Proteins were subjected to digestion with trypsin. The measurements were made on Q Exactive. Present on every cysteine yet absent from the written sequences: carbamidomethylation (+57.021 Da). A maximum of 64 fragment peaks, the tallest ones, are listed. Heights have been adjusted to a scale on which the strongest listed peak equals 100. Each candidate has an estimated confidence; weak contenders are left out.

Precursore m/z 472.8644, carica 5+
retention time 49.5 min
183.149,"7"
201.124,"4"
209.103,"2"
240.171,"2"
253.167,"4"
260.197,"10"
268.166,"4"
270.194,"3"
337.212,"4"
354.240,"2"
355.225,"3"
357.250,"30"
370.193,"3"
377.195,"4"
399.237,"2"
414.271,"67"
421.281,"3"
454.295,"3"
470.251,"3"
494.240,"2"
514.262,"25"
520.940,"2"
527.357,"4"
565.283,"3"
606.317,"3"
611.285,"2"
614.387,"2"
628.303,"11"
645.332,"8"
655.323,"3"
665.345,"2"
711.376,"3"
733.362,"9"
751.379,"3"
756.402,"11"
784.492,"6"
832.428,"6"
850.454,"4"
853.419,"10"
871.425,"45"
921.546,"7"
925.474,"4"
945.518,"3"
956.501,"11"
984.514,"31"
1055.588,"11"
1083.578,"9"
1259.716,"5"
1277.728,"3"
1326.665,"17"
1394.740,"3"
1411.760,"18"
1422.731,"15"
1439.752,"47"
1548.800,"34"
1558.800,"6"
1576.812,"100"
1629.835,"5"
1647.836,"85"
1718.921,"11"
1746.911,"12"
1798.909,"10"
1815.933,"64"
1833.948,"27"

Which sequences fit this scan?
1. LREN(+0.98)NKDLVENIHAVSIGPLK (0.95)

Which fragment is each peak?
260.197 is y2, 357.250 is y3, 414.271 is y4, 527.357 is y5, 614.387 is y6, 784.492 is y8, 921.546 is y9, 1277.728 is y12, 270.194 is b2, 399.237 is b3, 514.262 is b4, 628.303 is b5, 756.402 is b6, 871.425 is b7, 984.514 is b8, 1083.578 is b9, 1326.665 is b11, 1439.752 is b12, 1576.812 is b13, 1647.836 is b14, 1746.911 is b15, 1833.948 is b16, 1259.716 is y12-H2O, 253.167 is b2-NH3, 611.285 is b5-NH3, 370.193 is b6-NH3²⁺, 853.419 is b7-H2O, 655.323 is b11-NH3²⁺, 1422.731 is b12-NH3, 711.376 is b12-H2O²⁺, 1558.800 is b13-H2O, 1629.835 is b14-H2O, 1815.933 is b16-H2O, 1055.588 is a9, 1411.760 is a12, 1718.921 is a15, 201.124 is int SI, 209.103 is int HA, 268.166 is int IGP, 494.240 is int ENIH

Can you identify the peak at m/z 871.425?
Peak at m/z 871.425, assigned b7: the first 7 residues (LRENNKD), charge 1+.

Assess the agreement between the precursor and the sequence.
The mass error is -0.1 ppm, as the calculated m/z is 472.8645.

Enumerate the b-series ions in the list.
b2, b3, b4, b5, b6, b7, b8, b9, b11, b12, b13, b14, b15 and b16.

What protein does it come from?
Probable electron transfer flavoprotein subunit beta (CAALFM_CR09510CA, A0A1D8PTZ6), residues 53 to 73.